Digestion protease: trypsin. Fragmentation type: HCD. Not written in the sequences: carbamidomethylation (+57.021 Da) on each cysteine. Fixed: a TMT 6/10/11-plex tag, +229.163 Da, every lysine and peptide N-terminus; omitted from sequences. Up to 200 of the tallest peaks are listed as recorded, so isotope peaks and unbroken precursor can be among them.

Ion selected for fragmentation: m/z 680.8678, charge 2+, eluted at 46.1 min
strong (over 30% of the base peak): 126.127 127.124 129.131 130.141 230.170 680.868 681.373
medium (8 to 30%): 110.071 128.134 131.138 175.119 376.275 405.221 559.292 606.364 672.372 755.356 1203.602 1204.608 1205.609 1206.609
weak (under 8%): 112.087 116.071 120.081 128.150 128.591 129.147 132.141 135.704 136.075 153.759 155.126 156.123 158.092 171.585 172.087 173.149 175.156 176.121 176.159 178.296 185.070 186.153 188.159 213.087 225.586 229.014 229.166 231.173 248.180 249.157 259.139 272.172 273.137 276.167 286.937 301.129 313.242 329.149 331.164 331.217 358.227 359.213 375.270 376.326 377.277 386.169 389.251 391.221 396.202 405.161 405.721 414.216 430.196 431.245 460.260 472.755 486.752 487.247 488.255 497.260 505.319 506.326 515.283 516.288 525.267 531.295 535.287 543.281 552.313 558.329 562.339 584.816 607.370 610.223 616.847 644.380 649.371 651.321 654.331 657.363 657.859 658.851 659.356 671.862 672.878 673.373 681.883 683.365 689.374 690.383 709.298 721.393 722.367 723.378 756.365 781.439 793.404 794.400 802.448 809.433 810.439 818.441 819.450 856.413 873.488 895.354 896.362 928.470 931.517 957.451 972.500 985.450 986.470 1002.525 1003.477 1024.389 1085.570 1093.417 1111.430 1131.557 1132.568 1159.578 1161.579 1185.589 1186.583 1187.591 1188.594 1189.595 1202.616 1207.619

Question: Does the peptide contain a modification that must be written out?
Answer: None.

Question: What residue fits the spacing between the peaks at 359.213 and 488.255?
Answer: Difference 129.042, in line with glutamate (E) (residue mass 129.043).

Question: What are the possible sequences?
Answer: EEALHYLTR
Match probability: 0.90

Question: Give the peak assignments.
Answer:
175.119,y1
276.167,y2
389.251,y3
552.313,y4
689.374,y5
802.448,y6
873.488,y7
1002.525,y8
359.213,b1
488.255,b2
559.292,b3
672.372,b4
809.433,b5
405.221,b5 2+
972.500,b6
486.752,b6 2+
1085.570,b7
158.092,y1-NH3
259.139,y2-NH3
535.287,y4-NH3
584.816,b8-H2O 2+
331.217,a1
460.260,a2
531.295,a3
644.380,a4
781.439,a5
671.862,precursor-H2O 2+
680.868,precursor 2+
414.216,int LHY
110.071,imm H
112.087,imm R-NH3
136.075,imm Y
230.170,whole tag
126.127,tag reporter
127.124,tag reporter
128.134,tag reporter
129.131,tag reporter
130.141,tag reporter
131.138,tag reporter
132.141,tag reporter M+1
176.121,y1 M+1
231.173,whole tag M+1
405.721,b5 2+ M+1
673.373,b4 M+1
681.373,precursor 2+ M+1
690.383,y5 M+1
810.439,b5 M+1

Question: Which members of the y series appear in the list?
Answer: y1, y2, y3, y4, y5, y6, y7 and y8.

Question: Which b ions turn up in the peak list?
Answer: b1, b2, b3, b4, b5, b6 and b7.

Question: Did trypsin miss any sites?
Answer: There are none.

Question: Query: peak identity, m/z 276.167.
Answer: The signal at m/z 276.167 corresponds to y2, namely the last 2 residues (TR), charge 1+.